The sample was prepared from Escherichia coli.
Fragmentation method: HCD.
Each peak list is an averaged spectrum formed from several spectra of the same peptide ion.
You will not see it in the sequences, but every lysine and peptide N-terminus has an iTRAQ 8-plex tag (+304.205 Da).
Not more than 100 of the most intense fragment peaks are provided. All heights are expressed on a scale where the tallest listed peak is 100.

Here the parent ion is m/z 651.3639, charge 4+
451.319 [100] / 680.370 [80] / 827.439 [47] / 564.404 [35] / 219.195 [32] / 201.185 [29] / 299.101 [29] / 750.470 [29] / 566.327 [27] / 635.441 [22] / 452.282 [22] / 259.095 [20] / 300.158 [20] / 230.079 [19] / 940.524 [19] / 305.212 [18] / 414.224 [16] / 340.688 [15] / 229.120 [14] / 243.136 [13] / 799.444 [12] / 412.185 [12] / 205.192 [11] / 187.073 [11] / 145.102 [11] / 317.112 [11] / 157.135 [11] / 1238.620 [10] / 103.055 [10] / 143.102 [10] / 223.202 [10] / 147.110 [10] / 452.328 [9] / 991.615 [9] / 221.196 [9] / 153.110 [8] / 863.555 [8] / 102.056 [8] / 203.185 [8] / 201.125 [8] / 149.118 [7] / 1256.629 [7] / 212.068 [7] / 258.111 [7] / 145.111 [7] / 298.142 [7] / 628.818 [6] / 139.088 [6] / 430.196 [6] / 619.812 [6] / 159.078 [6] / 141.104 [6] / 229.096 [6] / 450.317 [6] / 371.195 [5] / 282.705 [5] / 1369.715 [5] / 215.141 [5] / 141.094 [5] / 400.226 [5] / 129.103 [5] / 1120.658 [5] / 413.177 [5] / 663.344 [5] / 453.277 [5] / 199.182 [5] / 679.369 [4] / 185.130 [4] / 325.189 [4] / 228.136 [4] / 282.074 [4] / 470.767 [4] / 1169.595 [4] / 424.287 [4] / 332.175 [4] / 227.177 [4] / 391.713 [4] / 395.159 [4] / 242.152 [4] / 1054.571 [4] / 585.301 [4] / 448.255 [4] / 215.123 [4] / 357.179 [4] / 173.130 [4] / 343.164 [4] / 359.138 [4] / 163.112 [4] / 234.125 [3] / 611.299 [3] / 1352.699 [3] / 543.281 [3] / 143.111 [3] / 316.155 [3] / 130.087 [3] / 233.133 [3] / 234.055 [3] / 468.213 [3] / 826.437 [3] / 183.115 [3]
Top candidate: FNNFINDSLLEGAIDALK
Assignment confidence: very high, 99%
Mods: only the fixed ones; Formula: C104[13C]14H188N28[15N]2O35; Monoisotopic mass: 2601.4264 Da; Bonds covered: 16 of 17; Protein match: 6,7-dimethyl-8-ribityllumazine synthase (ribE, P61714); Position in protein: 22-39; Species: Escherichia coli; Residues the ladder does not order: G12-A13
Matched peaks:
m/z 451.319: y1
m/z 564.404: y2
m/z 282.705: y2²⁺
m/z 635.441: y3
m/z 750.470: y4
m/z 863.555: y5
m/z 991.615: y7
m/z 1120.658: y8
m/z 452.282: b1
m/z 566.327: b2
m/z 680.370: b3
m/z 827.439: b4
m/z 940.524: b5
m/z 1054.571: b6
m/z 1169.595: b7
m/z 1256.629: b8
m/z 1369.715: b9
m/z 663.344: b3-NH3
m/z 1238.620: b8-H2O
m/z 424.287: a1
m/z 799.444: a4
m/z 157.135: internal AI-CO
m/z 159.078: internal EG-CO
m/z 173.130: internal SL-CO
m/z 183.115: internal SL-H2O
m/z 185.130: internal AI
m/z 187.073: internal EG
m/z 199.182: internal LL-CO
m/z 201.125: internal SL
m/z 215.141: internal LE-CO
m/z 227.177: internal LL
m/z 228.136: internal IN
m/z 229.096: internal NN
m/z 229.120: internal ID
m/z 230.079: internal ND
m/z 242.152: internal GAI
m/z 243.136: internal LE
m/z 258.111: internal EGA
m/z 298.142: internal DSL-H2O
m/z 299.101: internal NDS-H2O
m/z 300.158: internal LEG
m/z 316.155: internal DSL
m/z 317.112: internal NDS
m/z 343.164: internal IND
m/z 357.179: internal GAID
m/z 371.195: internal LEGA
m/z 430.196: internal INDS
m/z 102.056: E immonium
m/z 305.212: cleaved tag
m/z 452.328: y1 13C